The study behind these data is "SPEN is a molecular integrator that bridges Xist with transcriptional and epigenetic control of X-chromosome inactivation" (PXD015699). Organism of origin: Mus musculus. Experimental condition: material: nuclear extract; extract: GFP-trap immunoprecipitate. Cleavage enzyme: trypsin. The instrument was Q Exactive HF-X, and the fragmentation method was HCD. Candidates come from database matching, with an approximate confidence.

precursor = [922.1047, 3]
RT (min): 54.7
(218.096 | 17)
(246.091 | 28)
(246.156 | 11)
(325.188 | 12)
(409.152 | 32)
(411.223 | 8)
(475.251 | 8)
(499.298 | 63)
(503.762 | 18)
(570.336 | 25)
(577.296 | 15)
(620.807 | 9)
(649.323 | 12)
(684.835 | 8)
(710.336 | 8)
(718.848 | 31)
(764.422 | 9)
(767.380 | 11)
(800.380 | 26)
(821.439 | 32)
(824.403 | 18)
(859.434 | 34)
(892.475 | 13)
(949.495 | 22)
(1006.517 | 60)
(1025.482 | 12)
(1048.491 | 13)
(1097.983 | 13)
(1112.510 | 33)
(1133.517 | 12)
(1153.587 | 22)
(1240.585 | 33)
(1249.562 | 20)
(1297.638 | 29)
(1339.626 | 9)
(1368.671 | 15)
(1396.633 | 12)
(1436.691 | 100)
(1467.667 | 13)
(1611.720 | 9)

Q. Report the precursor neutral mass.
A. 2763.292 Da; that is (m/z − 1.00728) times 3.

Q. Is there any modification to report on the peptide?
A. No modification to report.

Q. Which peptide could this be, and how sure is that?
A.
1. AIEMERGNFGGSFAGSFGGAGGHAPGVAR (prob. 99%)

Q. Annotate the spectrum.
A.
ion	m/z
y2	246.156
int(APGV)	325.188
y9(2+)	411.223
y11(2+)	475.251
y5	499.298
y12(2+)	503.762
y6	570.336
y13(2+)	577.296
y14(2+)	620.807
y15(2+)	649.323
y16(2+)	684.835
y8	764.422
y9	821.439
y10	892.475
y11	949.495
y12	1006.517
b9	1048.491
b23(2+)	1097.983
b24(2+)	1133.517
y13	1153.587
b12	1249.562
y15	1297.638
y16	1368.671
b13	1396.633
b14	1467.667
b16	1611.720
Probable second peptide in the scan: NMYPVQSNSGPYFNAR (2+, m/z 922.92): b2 246.091, b3 409.152, y6 767.380, y7 824.403, y9 1025.482, y10 1112.510, y13 1436.691